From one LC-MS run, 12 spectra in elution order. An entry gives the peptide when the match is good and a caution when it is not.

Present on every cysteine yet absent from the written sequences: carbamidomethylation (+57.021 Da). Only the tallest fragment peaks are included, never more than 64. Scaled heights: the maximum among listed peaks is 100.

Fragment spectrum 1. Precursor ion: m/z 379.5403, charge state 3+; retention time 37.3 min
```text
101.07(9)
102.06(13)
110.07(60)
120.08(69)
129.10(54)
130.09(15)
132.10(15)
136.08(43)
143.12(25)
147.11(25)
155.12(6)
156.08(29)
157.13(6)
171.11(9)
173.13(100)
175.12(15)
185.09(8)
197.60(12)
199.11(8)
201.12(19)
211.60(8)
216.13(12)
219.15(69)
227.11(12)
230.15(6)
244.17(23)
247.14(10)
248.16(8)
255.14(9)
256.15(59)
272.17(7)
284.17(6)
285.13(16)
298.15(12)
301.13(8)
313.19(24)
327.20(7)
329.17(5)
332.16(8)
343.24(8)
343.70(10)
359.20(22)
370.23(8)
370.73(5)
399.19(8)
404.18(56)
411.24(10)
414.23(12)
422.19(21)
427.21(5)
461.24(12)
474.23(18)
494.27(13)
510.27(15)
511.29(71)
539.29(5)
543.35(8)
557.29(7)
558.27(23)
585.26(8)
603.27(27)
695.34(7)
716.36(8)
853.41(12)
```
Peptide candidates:
1. LGLGTANPHEK | 0.75
Peak labels:
immonium E 102.06
immonium H 110.07
y1-18 129.10
y1-17 130.09
a2 143.12
y1 147.11
b2 171.11
y8^2 427.21
y4 510.27
y6 695.34
y8 853.41

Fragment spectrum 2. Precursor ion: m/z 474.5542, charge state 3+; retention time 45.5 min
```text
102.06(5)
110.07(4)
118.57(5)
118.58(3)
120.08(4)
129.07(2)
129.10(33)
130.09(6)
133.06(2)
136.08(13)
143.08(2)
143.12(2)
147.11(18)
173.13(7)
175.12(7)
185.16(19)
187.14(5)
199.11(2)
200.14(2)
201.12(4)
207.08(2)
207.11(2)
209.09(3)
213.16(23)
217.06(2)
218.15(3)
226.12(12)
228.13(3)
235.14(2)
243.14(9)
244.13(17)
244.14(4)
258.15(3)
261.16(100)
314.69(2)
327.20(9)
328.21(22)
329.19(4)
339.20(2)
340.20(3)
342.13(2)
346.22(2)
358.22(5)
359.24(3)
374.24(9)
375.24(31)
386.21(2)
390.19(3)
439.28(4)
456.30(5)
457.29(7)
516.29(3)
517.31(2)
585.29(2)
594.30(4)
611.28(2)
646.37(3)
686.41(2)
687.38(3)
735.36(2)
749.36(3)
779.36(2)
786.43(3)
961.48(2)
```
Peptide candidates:
1. M[+15.9949]SPEDAEEELKK | 0.65
Peak labels:
immonium E 102.06
y1-18 129.10
y1-17 130.09
y1 147.11
a2 207.08
b2-18 217.06
y5-18^2 314.69
y10-18^2 585.29
y10^2 594.30
y5 646.37
y8 961.48

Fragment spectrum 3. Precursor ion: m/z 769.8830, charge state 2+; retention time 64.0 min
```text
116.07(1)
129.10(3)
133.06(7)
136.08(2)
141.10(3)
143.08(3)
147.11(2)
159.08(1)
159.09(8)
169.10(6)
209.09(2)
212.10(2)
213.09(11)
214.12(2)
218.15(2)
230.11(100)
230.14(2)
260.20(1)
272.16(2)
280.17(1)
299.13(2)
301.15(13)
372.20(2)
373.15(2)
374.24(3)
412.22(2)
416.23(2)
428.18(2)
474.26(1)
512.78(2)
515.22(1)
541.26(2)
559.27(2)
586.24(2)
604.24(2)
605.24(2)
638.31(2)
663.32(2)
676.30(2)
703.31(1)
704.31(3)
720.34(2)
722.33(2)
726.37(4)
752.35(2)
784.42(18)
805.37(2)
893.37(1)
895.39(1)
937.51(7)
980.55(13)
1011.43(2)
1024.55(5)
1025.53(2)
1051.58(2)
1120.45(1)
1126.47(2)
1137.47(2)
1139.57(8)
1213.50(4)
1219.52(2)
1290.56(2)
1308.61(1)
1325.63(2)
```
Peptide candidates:
1. AAAWDSPESHIGVAK | 0.99
Peak labels:
y1-18 129.10
b2 143.08
y1 147.11
immonium W 159.09
b3 214.12
y2 218.15
y4 374.24
y8-17^2 412.22
y10^2 512.78
b5 515.22
y12^2 663.32
y9 937.51
y10 1024.55
y11 1139.57
y12-17 1308.61
y12 1325.63

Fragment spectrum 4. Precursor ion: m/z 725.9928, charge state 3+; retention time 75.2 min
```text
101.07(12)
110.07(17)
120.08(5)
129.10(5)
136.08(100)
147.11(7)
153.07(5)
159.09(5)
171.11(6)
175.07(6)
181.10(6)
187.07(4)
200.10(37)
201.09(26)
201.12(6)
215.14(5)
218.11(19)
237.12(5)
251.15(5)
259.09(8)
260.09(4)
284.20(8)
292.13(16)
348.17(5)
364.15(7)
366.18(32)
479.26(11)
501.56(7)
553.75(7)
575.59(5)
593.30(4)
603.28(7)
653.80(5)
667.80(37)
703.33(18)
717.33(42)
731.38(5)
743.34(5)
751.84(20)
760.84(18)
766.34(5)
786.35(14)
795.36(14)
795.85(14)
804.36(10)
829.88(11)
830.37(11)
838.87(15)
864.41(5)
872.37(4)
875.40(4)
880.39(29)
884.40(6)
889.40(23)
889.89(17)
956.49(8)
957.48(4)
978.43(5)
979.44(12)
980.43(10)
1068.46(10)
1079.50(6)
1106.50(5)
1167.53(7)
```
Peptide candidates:
1. DIHINW[+31.9898]TGHGGNVSSSTYQA | 0.35
Peak labels:
immonium Q 101.07
immonium H 110.07
immonium Y 136.08
immonium W 159.09
internal SS 175.07
y2-18 200.10
y2-17 201.09
a2 201.12
y2 218.11
internal IH 251.15
internal YQ 292.13
b3-18 348.17
y3-17 364.15
b3 366.18
b4 479.26
b9^2 553.75
b5 593.30
b12^2 667.80
b13^2 717.33
b14-18^2 751.84
b14^2 760.84
b15-18^2 795.36
b15-17^2 795.85
b15^2 804.36
b16-18^2 838.87
b17-18^2 889.40
b17-17^2 889.89
b9 1106.50

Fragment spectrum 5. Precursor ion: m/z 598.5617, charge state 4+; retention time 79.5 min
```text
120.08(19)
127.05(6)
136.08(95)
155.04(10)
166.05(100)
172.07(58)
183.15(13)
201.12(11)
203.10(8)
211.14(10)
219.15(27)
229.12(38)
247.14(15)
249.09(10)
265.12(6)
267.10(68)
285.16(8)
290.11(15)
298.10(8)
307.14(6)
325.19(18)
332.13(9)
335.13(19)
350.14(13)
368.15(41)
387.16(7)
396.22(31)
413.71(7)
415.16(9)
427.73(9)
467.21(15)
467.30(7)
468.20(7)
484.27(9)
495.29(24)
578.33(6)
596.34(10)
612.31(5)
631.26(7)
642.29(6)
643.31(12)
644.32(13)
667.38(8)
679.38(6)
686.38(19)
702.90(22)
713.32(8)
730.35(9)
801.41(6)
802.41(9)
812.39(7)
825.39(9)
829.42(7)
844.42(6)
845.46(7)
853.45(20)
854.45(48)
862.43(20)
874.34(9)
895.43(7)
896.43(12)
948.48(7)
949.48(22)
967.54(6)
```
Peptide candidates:
1. CHGLYAGDIALRPEILAEHQK | 0.75
Peak labels:
immonium Y 136.08
b2 298.10
b4 468.20
y8^2 484.27
y5 612.31
b5 631.26
y11^2 667.38
y12^2 702.90
y15^2 845.46
b8 874.34
y8 967.54

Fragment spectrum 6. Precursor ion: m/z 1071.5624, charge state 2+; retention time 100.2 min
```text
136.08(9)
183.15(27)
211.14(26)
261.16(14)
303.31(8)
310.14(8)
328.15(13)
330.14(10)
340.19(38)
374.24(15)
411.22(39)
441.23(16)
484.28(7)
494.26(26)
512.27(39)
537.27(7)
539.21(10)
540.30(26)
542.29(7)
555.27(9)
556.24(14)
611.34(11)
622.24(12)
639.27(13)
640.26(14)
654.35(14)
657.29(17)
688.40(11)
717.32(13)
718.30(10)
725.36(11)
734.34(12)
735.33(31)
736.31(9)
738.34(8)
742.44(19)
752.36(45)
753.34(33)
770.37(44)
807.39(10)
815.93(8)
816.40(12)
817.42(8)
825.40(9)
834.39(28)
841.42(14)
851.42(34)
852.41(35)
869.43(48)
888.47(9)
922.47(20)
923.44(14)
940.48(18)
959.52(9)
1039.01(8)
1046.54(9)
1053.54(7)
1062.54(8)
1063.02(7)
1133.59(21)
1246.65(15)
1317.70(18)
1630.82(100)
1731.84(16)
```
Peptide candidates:
1. PLEATPSEALSSAAESNILNK | 0.90
Peak labels:
a2 183.15
b2 211.14
y2 261.16
b3 340.19
y3 374.24
b4 411.22
a5 484.28
b5-18 494.26
b5 512.27
y6 688.40
b8-18 807.39
y16^2 815.93
b8 825.40
y8 888.47
y9 959.52
y10 1046.54
p-18^2 1062.54
p-17^2 1063.02
y11 1133.59
y12 1246.65
y13 1317.70
y16 1630.82
y17 1731.84

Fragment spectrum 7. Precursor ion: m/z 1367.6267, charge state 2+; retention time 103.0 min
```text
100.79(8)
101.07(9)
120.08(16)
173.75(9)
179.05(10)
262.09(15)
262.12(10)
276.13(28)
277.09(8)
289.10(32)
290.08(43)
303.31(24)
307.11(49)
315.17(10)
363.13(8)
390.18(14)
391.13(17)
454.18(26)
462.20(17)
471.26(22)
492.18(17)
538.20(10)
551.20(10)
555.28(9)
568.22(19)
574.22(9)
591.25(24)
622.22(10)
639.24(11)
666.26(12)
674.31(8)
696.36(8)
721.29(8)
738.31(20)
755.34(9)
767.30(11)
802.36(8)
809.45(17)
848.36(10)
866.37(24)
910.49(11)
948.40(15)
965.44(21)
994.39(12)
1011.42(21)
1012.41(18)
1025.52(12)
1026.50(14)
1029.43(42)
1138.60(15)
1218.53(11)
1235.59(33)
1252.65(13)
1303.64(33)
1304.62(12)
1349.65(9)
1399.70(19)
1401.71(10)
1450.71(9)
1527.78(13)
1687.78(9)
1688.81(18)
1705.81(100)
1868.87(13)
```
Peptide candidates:
1. VTNM[+15.9949]EFQYPGTSKPQITDINFQC | 0.99
Peak labels:
immonium Q 101.07
immonium F 120.08
y1 179.05
internal NM[+15.9949] 262.09
internal NF 262.12
internal FQ 276.13
internal M[+15.9949]E 277.09
y2-18 289.10
y2-17 290.08
y2 307.11
b3 315.17
internal TNM[+15.9949] 363.13
internal NFQ 390.18
internal NM[+15.9949]E 391.13
y3 454.18
b4 462.20
internal PGTSK 471.26
internal TNM[+15.9949]E 492.18
internal NM[+15.9949]EF 538.20
y4-17 551.20
internal PQITD 555.28
y4 568.22
b5-17 574.22
b5 591.25
b6-17 721.29
b6 738.31
b7-18 848.36
b7 866.37
b8-64 965.44
b8-18 1011.42
b8-17 1012.41
b8 1029.43
y10-17 1218.53
y10 1235.59
y12 1450.71
y15-17 1688.81
y15 1705.81
y16 1868.87

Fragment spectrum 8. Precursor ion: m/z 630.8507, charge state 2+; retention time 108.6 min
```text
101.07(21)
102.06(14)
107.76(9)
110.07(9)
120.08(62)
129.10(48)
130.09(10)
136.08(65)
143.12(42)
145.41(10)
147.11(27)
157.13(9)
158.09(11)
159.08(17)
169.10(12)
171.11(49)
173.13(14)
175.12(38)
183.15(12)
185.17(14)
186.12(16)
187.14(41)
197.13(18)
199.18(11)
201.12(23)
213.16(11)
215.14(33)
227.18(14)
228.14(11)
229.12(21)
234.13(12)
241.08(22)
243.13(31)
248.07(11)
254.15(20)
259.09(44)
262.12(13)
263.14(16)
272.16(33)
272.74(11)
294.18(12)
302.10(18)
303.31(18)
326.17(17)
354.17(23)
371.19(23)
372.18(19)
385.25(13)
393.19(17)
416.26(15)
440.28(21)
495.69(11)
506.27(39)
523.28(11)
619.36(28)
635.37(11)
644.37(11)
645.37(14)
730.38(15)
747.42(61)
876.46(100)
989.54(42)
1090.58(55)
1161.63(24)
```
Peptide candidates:
1. VATLEQILW[+31.9898]R | 0.90
Peak labels:
immonium Q 101.07
immonium E 102.06
a2 143.12
y1-17 158.09
b2 171.11
y1 175.12
b3-18 254.15
b3 272.16
b4 385.25
y2 393.19
y3 506.27
y4 619.36
y5-17 730.38
y5 747.42
y6 876.46
y7 989.54
y8 1090.58
y9 1161.63

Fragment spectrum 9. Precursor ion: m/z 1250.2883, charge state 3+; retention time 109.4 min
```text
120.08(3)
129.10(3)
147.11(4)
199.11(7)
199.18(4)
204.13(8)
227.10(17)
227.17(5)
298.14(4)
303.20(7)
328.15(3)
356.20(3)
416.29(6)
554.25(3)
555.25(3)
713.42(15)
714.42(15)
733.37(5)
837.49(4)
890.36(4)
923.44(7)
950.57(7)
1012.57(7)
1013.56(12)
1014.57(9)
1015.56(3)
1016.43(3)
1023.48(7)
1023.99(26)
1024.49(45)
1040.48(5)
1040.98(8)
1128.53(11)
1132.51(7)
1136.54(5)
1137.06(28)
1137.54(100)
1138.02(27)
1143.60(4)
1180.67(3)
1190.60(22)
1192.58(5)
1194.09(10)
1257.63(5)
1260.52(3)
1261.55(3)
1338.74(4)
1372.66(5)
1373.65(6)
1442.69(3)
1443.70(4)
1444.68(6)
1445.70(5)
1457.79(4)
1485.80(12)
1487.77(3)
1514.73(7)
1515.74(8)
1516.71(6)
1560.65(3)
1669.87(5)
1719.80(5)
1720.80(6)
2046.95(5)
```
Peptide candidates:
1. AQRPGTLIITEGTFPSPQSGGYDNAPGIW[+3.9949]SEEQIK | 0.40
Peak labels:
immonium F 120.08
y1-18 129.10
y1 147.11
b3 356.20
y6 733.37
b8 837.49
y7 923.44
b9 950.57
y19^2 1040.48
y19^2 isotope 1040.98
y21^2 1132.51
b11 1180.67
y10 1190.60
b13 1338.74
b14 1485.80
b16 1669.87

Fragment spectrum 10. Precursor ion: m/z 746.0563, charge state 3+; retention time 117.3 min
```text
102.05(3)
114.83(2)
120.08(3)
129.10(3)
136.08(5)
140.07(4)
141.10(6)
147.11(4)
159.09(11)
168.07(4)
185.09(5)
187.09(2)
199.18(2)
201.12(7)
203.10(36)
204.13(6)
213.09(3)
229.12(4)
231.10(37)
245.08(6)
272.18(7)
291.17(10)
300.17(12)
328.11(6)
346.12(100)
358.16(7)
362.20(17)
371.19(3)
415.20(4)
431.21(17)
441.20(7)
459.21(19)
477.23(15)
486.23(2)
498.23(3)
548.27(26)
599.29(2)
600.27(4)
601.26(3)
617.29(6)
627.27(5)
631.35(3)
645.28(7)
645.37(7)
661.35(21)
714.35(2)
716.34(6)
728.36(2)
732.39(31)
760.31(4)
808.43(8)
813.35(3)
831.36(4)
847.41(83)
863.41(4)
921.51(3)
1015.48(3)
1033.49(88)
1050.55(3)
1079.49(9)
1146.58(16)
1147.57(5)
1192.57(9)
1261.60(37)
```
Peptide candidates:
1. LLEFQPSGNVTELYGTAIGAR | 0.55
Peak labels:
immonium E 102.05
immonium F 120.08
immonium Y 136.08
a2 199.18
b5 631.35
y7 645.37
y8 808.43
y9 921.51
y10 1050.55

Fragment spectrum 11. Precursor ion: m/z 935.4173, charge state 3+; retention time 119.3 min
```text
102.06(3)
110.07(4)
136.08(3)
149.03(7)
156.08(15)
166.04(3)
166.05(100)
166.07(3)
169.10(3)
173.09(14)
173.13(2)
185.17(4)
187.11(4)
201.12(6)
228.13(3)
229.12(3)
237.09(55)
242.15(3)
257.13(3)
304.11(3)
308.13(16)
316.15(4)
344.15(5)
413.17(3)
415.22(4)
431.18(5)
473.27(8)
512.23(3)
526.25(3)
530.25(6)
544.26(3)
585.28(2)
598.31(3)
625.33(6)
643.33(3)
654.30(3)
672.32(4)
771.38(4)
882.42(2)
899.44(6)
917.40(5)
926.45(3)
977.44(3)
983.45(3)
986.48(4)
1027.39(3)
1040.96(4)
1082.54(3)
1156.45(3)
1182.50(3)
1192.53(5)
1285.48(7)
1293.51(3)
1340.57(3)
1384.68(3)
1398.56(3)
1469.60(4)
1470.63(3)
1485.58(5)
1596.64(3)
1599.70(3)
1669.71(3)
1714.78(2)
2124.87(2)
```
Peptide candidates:
1. VSLDDLQQSIEEDEDHVQSTDIAAM[+15.9949] | 0.99
Peak labels:
immonium E 102.06
immonium H 110.07
y1 166.05
b2-18 169.10
y2-64 173.09
internal SL-28 173.13
b2 187.11
internal SL 201.12
internal VQ 228.13
internal LD 229.12
y2 237.09
internal LQ 242.15
internal QQ 257.13
internal STD 304.11
y3 308.13
internal SLD 316.15
internal LDD 344.15
b4 415.22
internal SLDD 431.18
b5-18 512.23
b5 530.25
b6-18 625.33
b6 643.33
b7 771.38
b8-17 882.42
b8 899.44
b9 986.48
b18^2 1040.96
b10-17 1082.54
b21^2 1192.53

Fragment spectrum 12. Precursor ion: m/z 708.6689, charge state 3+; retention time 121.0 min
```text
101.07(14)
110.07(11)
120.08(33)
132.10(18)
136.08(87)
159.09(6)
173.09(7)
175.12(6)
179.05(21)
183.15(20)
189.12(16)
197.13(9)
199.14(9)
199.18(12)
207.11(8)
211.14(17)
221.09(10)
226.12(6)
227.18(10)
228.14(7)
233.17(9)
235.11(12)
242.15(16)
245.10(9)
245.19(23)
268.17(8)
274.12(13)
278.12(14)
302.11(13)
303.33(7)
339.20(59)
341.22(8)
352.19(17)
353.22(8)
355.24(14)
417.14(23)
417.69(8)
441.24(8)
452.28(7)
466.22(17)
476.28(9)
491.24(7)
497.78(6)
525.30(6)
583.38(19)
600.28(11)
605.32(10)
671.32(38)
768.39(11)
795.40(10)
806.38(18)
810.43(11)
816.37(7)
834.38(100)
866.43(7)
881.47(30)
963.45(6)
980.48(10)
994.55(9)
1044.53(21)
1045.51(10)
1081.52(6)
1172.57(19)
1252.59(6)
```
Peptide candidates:
1. DWDVLATAGNTNAW[+3.9949]ESTLR | 0.40
Peak labels:
immonium W 159.09
y1 175.12
a2 274.12
b2 302.11
b3 417.14
y4 476.28
y5 605.32
y6 795.40
y7 866.43
y8-17 963.45
y8 980.48
y9 1081.52
y11 1252.59

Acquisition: Peptides were produced with trypsin as the protease. Dissociation method: HCD.